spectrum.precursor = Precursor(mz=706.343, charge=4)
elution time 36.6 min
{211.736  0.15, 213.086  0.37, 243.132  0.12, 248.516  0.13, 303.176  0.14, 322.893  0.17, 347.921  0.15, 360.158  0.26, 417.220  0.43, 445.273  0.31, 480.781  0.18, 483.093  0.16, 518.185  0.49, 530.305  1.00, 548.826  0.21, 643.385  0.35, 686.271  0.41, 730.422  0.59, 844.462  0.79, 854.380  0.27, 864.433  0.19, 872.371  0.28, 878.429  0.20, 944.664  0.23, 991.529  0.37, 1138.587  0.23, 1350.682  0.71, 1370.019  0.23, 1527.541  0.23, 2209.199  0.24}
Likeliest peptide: SSGGGGDPAVSLEGTVTPDFFNSILNQR
Probability correct: 90%
Also possible: none
Formula: C121H188N34O44
Monoisotopic mass: 2821.3519 Da
Intensity explained: 68%
Bonds covered: 12 of 27
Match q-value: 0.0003
Measured neutral mass: 2821.343 Da
Ions assigned: 213.086 int. DP, 243.132 int. LE, 303.176 y_2+, 360.158 int. PDF, 417.220 y_3+, 518.185 b_7+, 530.305 y_4+, 643.385 y_5+, 686.271 b_9+, 730.422 y_6+, 844.462 y_7+, 872.371 b_11+, 991.529 y_8+, 1138.587 y_9+, 1350.682 y_11+

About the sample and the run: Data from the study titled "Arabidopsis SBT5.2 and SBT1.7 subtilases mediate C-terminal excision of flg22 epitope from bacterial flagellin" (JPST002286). Experimental condition: organism: Arabidopsis thaliana; strain: Columbia; material: native 2D gel piece of submerged culture medium; genotype: wild type; medium: B5 liquid medium with 1% sucrose; extract: in-gel Lys-C/trypsin digest. The proteins underwent trypsin digestion. The measurements used Q Exactive as the mass spectrometer and HCD for fragmentation.